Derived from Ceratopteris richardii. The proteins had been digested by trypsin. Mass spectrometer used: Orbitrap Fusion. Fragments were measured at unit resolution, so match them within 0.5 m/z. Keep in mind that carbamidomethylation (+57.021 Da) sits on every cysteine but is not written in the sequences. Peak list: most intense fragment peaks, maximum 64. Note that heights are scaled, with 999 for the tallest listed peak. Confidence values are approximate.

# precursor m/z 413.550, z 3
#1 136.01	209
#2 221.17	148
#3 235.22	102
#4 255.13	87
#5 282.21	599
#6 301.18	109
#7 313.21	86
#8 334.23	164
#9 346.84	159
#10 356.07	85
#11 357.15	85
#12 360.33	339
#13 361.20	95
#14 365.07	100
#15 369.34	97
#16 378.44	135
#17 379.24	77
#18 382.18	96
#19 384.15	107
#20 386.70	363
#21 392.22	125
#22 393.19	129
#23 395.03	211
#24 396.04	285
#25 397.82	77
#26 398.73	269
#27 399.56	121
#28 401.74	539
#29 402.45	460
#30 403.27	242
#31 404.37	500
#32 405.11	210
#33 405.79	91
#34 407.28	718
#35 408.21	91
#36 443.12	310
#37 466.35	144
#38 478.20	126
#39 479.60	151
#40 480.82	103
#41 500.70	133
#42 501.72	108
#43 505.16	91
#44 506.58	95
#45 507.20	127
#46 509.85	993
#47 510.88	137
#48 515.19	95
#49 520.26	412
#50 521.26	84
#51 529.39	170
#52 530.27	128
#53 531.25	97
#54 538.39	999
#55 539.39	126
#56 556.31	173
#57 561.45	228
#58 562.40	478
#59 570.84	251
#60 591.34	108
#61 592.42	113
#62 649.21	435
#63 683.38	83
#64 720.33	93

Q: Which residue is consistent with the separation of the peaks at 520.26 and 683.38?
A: The interval measures 163.12 and matches tyrosine (Y), residue mass 163.06.

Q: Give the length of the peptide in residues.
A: 10 residues.

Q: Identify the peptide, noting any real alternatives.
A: YGSIVYIMHR 99%

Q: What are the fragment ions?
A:
b2	221.17
y5(2+)	360.33
b7(2+)	398.73
y3	443.12
y7(2+)	466.35
y8(2+)	509.85
b5	520.26
b5 M+1	521.26
y9(2+)	538.39
y4	556.31
b6	683.38